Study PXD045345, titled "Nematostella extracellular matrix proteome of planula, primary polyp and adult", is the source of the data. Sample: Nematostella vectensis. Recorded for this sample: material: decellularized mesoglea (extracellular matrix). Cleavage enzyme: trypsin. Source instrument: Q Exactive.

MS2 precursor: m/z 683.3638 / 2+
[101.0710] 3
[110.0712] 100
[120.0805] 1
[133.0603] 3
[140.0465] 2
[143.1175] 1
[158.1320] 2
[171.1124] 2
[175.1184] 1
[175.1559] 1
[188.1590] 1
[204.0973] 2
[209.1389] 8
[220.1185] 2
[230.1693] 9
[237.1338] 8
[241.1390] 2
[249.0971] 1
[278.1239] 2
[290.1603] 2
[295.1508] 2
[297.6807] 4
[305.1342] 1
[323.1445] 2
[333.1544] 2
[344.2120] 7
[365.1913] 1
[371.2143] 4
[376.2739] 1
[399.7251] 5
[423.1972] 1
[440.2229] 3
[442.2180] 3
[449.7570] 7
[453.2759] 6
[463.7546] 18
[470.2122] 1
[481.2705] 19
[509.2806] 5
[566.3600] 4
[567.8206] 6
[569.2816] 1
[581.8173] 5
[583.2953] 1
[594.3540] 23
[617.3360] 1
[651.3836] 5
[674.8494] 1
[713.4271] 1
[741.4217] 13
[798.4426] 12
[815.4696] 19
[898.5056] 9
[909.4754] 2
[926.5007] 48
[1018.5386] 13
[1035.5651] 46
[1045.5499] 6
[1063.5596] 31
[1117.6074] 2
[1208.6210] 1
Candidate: [TMT6plex]-NHIFGQHVAN
How sure: 0.99
Mods: a TMT 6/10/11-plex tag on the N-terminus
Formula: C58[13C]4H93N18[15N]O16
Backbone bonds with an ion: 9 of 9
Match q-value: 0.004
Precursor neutral mass: 1364.713 Da
Specificity: one end was not made by the enzyme
Order not fixed by the main ion series: none
Ion assignments: 133.0603 y1 +N; 204.0973 y2 +A; 440.2229 y4 +HV; 344.2120 b1 +[TMT6plex]-N; 481.2705 b2 +H; 594.3540 b3 +I; 741.4217 b4 +F; 798.4426 b5 +G; 399.7251 b5^2+; 926.5007 b6 +Q; 463.7546 b6^2+; 1063.5596 b7 +H; 581.8173 b8^2+ +V; 617.3360 b9^2+ +A; 423.1972 y4-NH3; 909.4754 b6-NH3; 1045.5499 b7-H2O; 453.2759 a2; 566.3600 a3; 713.4271 a4; 898.5056 a6; 1035.5651 a7; 674.8494 p-NH3^2+; 143.1175 int(VA-CO); 171.1124 int(VA); 209.1389 int(HV-CO); 237.1338 int(HV); 323.1445 int(GQH); 333.1544 int(FGQ); 365.1913 int(QHV); 470.2122 int(FGQH); 101.0710 imm(Q); 110.0712 imm(H); 120.0805 imm(F); 230.1693 intact tag